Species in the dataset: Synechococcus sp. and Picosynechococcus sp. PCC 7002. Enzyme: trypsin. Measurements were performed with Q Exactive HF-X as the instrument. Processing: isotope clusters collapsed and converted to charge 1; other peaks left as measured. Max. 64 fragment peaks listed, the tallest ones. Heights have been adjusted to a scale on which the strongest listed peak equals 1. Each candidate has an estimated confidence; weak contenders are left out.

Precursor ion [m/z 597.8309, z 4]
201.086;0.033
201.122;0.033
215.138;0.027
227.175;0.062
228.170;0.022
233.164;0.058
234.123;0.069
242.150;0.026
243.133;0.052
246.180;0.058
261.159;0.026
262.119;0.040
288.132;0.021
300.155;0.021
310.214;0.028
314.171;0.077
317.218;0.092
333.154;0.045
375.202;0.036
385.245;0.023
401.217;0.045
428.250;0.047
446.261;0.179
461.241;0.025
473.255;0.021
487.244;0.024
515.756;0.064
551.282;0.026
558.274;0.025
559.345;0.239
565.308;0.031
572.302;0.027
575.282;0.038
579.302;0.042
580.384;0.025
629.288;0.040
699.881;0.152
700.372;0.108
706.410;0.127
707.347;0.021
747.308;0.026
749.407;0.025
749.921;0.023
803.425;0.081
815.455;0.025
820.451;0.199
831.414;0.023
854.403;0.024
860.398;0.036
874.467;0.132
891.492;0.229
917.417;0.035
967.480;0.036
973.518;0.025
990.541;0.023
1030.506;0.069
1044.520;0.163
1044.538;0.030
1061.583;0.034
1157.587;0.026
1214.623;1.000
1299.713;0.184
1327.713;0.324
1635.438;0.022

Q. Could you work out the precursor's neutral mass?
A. That works out to 2387.294 Da: (m/z − 1.00728) × 4.

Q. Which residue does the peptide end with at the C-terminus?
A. The residue is lysine (K).

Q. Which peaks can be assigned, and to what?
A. 246.180: y2 +VK, 317.218: y3 +A, 446.261: y4 +E, 559.345: y5 +L, 706.410: y6 +F, 820.451: y7 +N, 891.492: y8 +A, 1061.583: y10 +AV, 385.245: b4, 815.455: b8, 1044.520: b10 +ND, 1157.587: b11 +L, 579.302: b11^2, 1214.623: b12 +G, 1327.713: b13 +L, 699.881: b14^2 +A, 749.407: b15^2 +V, 228.170: y2-H2O, 428.250: y4-H2O, 803.425: y7-NH3, 874.467: y8-NH3, 973.518: y9-NH3, 1299.713: a13, 201.086: internal EA, 201.122: internal IS, 215.138: internal LE-CO, 227.175: internal II, 233.164: internal FL-CO, 234.123: internal NF-CO, 242.150: internal GLA, 243.133: internal LE, 261.159: internal FL, 262.119: internal NF, 300.155: internal EAV, 314.171: internal LEA, 333.154: internal ANF, 375.202: internal NFL, 461.241: internal FLEA

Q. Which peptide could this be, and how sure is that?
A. AIISVHGHNDLGLAVANFLEAVK
Conf.: 99%

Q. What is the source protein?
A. 2-isopropylmalate synthase (leuA, B1XLQ9, Picosynechococcus sp.), residues 203 to 225.

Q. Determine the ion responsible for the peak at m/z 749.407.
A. Ion b15^2 is the peak at m/z 749.407: the first 15 residues (AIISVHGHNDLGLAV), charge 2+.

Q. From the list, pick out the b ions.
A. b4, b8, b10, b11, b12, b13, b14 and b15.

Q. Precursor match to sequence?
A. Theory gives m/z 597.8313; the error is then -0.7 ppm.